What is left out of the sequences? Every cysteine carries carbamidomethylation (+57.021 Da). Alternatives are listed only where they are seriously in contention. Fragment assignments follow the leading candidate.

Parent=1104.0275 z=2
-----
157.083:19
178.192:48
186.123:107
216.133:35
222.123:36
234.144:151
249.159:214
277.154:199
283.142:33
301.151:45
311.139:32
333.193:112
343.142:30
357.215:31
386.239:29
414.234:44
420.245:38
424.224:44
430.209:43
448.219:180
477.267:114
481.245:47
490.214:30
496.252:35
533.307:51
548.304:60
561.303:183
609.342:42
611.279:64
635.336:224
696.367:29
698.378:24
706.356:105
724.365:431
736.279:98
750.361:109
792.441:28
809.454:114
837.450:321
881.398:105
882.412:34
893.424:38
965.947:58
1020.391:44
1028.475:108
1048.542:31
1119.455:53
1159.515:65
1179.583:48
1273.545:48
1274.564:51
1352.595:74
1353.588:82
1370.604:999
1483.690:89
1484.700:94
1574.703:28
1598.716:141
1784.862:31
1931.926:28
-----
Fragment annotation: 234.14 (y(2)), 420.25 (y(4)), 477.27 (y(5)), 548.30 (y(6)), 635.34 (y(7)), 750.36 (y(8)), 881.40 (y(9)), 1028.48 (y(10)), 1159.52 (y(11)), 1273.55 (y(12)), 1370.60 (y(13)), 1483.69 (y(14)), 1598.72 (y(15)), 965.95 (y(18)++), 277.15 (b(2)), 424.22 (b(3)), 481.25 (b(4)), 609.34 (b(5)), 724.37 (b(6)), 837.45 (b(7)), 1048.54 (b(9)), 1179.58 (b(10)), 216.13 (y(2)-H2O), 1352.60 (y(13)-H2O), 1353.59 (y(13)-NH3), 706.36 (b(6)-H2O), 249.16 (a(2)), 696.37 (a(6)), 809.45 (a(7)), 186.12 (int. GK), 283.14 (int. YF-CO), 301.15 (int. GKD), 311.14 (int. YF), 333.19 (int. FGK), 343.14 (int. PNM), 357.22 (int. KDI), 414.23 (int. GKDI), 448.22 (int. FGKD), 490.21 (int. PNMF), 496.25 (int. YFGK), 736.28 (int. PNMFMD), 1484.70 (y(14) M+1)
Suggested sequence: IYFGKDIPNMFMDSAGSVSK
Estimated probability: 0.99
PTMs: none | Intensity explained: 86% | Bond coverage: 16 of 19 | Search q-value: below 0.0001 | Protein's organism: Homo sapiens | Neutral mass: 2206.040 Da | Residues whose order the peaks leave open: I1-Y2, S17-V18, S19-K20

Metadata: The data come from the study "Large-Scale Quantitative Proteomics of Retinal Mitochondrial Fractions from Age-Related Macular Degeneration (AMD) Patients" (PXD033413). Origin (species): Homo sapiens. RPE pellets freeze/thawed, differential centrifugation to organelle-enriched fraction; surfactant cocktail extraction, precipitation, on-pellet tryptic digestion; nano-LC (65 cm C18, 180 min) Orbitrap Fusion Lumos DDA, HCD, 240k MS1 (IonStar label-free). Conditions of this sample: material: retinal pigment epithelium, organelle-enriched fraction; clinical group: no AMD (Minnesota Grading System stage 1). Protein cleavage by trypsin. The experiment used Orbitrap Fusion Lumos as its mass spectrometer.